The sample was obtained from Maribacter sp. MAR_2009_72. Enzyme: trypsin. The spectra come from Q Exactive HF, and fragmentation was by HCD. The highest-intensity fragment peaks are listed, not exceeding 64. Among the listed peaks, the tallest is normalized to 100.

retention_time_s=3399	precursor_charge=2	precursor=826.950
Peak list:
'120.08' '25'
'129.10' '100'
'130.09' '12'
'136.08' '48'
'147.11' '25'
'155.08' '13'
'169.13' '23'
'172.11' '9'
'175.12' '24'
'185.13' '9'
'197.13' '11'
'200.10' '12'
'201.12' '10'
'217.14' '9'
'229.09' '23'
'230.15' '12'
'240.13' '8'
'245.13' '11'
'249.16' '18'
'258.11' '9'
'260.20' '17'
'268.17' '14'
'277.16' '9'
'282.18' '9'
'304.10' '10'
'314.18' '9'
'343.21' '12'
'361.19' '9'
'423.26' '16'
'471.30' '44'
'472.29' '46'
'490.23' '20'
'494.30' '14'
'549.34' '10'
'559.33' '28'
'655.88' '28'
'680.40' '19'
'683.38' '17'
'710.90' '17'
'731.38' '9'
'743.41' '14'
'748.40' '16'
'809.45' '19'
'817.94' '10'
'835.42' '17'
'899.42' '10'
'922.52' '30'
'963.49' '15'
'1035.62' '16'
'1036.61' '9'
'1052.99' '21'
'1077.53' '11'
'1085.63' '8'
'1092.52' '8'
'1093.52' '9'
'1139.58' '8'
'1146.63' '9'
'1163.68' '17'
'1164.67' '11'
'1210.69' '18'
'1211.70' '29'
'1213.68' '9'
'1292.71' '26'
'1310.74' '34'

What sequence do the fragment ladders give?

Charge 2+ and m/z 826.950 put the neutral mass of the precursor at 1651.885 Da.

Stepping through the y ions from the C-terminus, beginning from water plus a proton (19.018):
y1 147.11: +128.09 = K
y2 260.20: +113.09 = L/I
y3 423.26: +163.06 = Y
y4 494.30: +71.04 = A
y6 680.40: +186.10 = a gap that could be S + V
y7 809.45: +129.05 = E
y8 922.52: +113.07 = L/I
y9 1035.62: +113.10 = L/I
y10 1163.68: +128.06 = Q
y11 1292.71: +129.03 = E
Taking the last y ion from MH+ leaves 360.18 = unidentified residues

Reading the b ions from the N-terminus, with a proton (1.007) as the start:
b(n) 361.19: +360.18 = unidentified residues
b(n) 490.23: +129.04 = E
b(n) 731.38: +241.15 = a gap that could be L/I + Q

Result: <360.18>EQLLE<186.10>AYLK, incomplete where a mass is shown. L = Leu or Ile.

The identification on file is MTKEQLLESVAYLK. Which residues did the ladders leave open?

The gap of 360.18 is MTK, calculated 360.183.
The gap of 186.10 is SV, calculated 186.100.
Calculated mass 1651.885 Da; observed 1651.885 Da.

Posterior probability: 0.99
Annotated peaks: 129.10 is y1-H2O; 136.08 is Imm-Y; 922.52 is y8; 1292.71 is y11; 147.11 is y1; 490.23 is b4; 809.45 is y7; 680.40 is y6; 1163.68 is y10; 710.90 is y12(2+); 260.20 is y2; 423.26 is y3; 1035.62 is y9; 494.30 is y4; 130.09 is y1-NH3; 817.94 is prec-H2O(2+); 731.38 is b6; 361.19 is b3; 1146.63 is y10-NH3